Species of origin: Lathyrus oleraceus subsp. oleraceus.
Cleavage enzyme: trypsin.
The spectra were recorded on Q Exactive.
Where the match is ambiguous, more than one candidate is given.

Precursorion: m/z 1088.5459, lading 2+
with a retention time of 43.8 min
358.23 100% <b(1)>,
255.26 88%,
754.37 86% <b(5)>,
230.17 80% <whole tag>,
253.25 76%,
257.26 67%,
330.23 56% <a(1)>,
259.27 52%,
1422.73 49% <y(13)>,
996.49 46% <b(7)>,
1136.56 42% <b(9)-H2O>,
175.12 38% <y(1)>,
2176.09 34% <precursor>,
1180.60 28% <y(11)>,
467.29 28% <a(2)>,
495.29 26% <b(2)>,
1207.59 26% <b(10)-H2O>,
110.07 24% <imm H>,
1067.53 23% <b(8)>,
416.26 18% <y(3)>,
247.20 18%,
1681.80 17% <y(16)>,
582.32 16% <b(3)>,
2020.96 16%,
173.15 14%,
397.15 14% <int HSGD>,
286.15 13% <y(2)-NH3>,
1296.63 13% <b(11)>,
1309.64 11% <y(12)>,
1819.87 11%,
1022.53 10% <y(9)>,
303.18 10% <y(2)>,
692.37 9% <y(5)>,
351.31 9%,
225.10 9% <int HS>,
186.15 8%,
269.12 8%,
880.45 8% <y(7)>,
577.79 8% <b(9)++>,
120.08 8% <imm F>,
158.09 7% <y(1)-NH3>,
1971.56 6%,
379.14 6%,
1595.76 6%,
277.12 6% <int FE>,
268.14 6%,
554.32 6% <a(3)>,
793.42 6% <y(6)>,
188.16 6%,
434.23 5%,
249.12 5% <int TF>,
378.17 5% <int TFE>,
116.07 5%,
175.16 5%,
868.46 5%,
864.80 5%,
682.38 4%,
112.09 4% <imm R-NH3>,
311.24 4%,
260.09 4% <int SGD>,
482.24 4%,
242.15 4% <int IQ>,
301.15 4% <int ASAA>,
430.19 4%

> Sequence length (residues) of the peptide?
The peptide has 18 residues.

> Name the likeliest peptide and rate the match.
(tmt)-QHSGDIEASAASTFEIQR
Posterior probability: 0.99

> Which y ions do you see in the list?
y1, y2, y3, y5, y6, y7, y9, y11, y12, y13 and y16.

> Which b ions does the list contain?
b1, b2, b3, b5, b7, b8, b9 and b11.